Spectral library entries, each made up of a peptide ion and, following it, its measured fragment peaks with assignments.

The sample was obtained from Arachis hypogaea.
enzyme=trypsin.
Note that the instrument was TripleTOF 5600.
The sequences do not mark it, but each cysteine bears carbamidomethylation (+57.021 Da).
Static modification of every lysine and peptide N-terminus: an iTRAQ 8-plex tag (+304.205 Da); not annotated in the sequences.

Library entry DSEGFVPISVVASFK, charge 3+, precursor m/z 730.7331
129.1007 : 19
136.0761 : 29
141.0924 : 22
163.1043 : 19
183.1498 : 34
201.1853 : 50
203.1855 : 20
211.1436 : 29
219.1843 : 20
219.1948 : 38
255.0873 : 33
259.0950 : 31
280.1670 : 72
305.2043 : 14
305.2188 : 19
312.1622 : 12
358.1625 : 15
374.2349 : 10
376.2401 : 11
379.2260 : 16
390.2755 : 12
404.2754 : 15
418.2784 : 11
418.2970 : 22
419.1865 : 12
420.2299 : 36
420.2459 : 18 <b1>
451.3083 : 75
451.3303 : 18
467.2353 : 11
507.2863 : 12
552.3585 : 11
598.3826 : 29 <y2>
608.3105 : 15 <a3>
618.2988 : 16 <b3-H2O>
620.3754 : 17
638.3599 : 15
661.3806 : 11
665.4427 : 11
685.4061 : 22
685.4251 : 24 <y3>
693.3105 : 33
693.3389 : 35 <b4>
756.4457 : 45 <y4>
756.4688 : 20
789.4585 : 13
812.4075 : 63 <a5>
839.4048 : 17
840.3583 : 35
840.3924 : 52 <b5>
840.4160 : 75
840.4420 : 23
855.5150 : 28 <y5>
911.4578 : 18
911.4869 : 13
938.4827 : 14
939.4398 : 63
939.4711 : 100 <b6>
940.5104 : 11
940.5788 : 16
993.4684 : 19
1098.5106 : 18
1218.5907 : 14
1218.6412 : 19 <b9-H2O>
ID confidence: 99%

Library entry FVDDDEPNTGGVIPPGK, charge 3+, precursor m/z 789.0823
143.1035 : 6
145.1016 : 5
147.1088 : 3
163.0957 : 4
163.1105 : 5
189.0896 : 3
201.1823 : 15
203.1799 : 3
205.1879 : 3
212.0996 : 8
216.0982 : 5 <internal-NT>
219.1854 : 4
219.1984 : 9
255.0933 : 4
256.1096 : 3
258.1289 : 4
267.1361 : 3
295.1416 : 6
305.2089 : 8
313.1551 : 3
387.2011 : 4
409.1830 : 6
410.1670 : 4
427.1961 : 3
451.3082 : 6
451.3298 : 4
452.2742 : 22 <b1>
484.2553 : 5
485.3268 : 4
498.2637 : 3
508.3313 : 20 <y2>
508.3513 : 11
551.3467 : 12 <b2>
551.3764 : 3
568.3774 : 4
605.3619 : 4
605.3932 : 40 <y3>
606.3793 : 4
606.4086 : 3
660.3044 : 6
666.3809 : 9 <b3>
702.4433 : 100 <y4>
703.4575 : 9
781.3908 : 7 <b4>
781.4279 : 3
815.5098 : 3
895.4551 : 3
896.4122 : 16
896.4445 : 12 <b5>
997.4729 : 5 <a6>
997.5208 : 4
1007.4682 : 5 <b6-H2O>
1025.4722 : 65 <b6>
1026.4277 : 4
1026.4542 : 13
1026.5083 : 6
1093.5172 : 5
1093.5494 : 12
1093.5841 : 4
1337.5956 : 4 <b9>
1376.6191 : 5 <b10-H2O>
1434.6388 : 4 <b11-NH3>
1451.6592 : 9 <b11>
1451.7106 : 3
ID confidence: 99%

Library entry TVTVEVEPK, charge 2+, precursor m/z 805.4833
127.0386 : 7
138.0566 : 7
143.1047 : 13
145.1041 : 6
175.1171 : 12
201.1840 : 16
203.1867 : 8
205.1950 : 6
219.1921 : 24
305.2087 : 12 <cleaved tag>
323.2227 : 9
362.2242 : 5
388.2456 : 16
406.2615 : 22 <b1>
451.3057 : 9
451.3318 : 8
487.3209 : 5 <b2-H2O>
505.3224 : 12 <b2>
538.3561 : 4
547.3687 : 4
548.3671 : 53 <y2>
560.2423 : 6
588.3582 : 11 <b3-H2O>
606.3697 : 7 <b3>
629.3160 : 6
642.2855 : 4
670.3330 : 4
677.4061 : 10 <y3>
687.4332 : 6 <b4-H2O>
705.4250 : 15
769.3896 : 5
776.4858 : 11 <y4>
796.3723 : 5
796.4775 : 14 <precursor-H2O(2+)>
796.9517 : 5 <precursor-NH3(2+)>
834.4835 : 15 <b5>
905.5355 : 11 <y5>
906.5135 : 7
931.4253 : 5
933.5599 : 13 <b6>
1062.5496 : 10
1062.5911 : 31 <b7>
1062.6382 : 15
1087.6049 : 5 <y7-H2O>
1105.6505 : 15 <y7>
1107.5742 : 4
1146.5753 : 4
1204.7017 : 12 <y8>
1287.7279 : 6
1305.7482 : 38
1305.8119 : 7
1391.8214 : 8
1392.7616 : 5
1467.8588 : 7
1609.5800 : 7
1610.9352 : 100
1610.9916 : 58
ID confidence: 99%